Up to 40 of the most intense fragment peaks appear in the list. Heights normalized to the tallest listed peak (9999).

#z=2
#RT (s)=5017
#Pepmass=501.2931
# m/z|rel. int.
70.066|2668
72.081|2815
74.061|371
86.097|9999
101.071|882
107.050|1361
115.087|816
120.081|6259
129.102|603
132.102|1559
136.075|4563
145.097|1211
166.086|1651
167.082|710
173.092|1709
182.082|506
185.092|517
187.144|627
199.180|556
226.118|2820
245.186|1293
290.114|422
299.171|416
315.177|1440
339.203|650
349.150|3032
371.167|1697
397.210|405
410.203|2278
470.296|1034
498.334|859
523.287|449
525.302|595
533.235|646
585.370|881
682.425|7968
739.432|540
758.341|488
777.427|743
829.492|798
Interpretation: TAFPSPRLL
Reliability: 99%
PTMs: none
Chemical formula: C47H76N12O12
Calculated monoisotopic mass: 1000.5706 Da
Backbone bonds with an ion: 6 of 8
Taxon: Homo sapiens
Measured neutral mass: 1000.572 Da
Annotation:
y1 132.102
y2 245.186
y4 498.334
y5 585.370
y6 682.425
y7 829.492
b2 173.092
a1 74.061
a2 145.097
int PS-H2O 167.082
int PS 185.092
imm(P) 70.066
imm(L/I) 86.097
imm(F) 120.081

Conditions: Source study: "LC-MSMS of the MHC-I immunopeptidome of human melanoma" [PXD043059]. The material is from Homo sapiens. Digestion protocol: none (no protease). The mass spectrometer used for acquisition was orbitrap.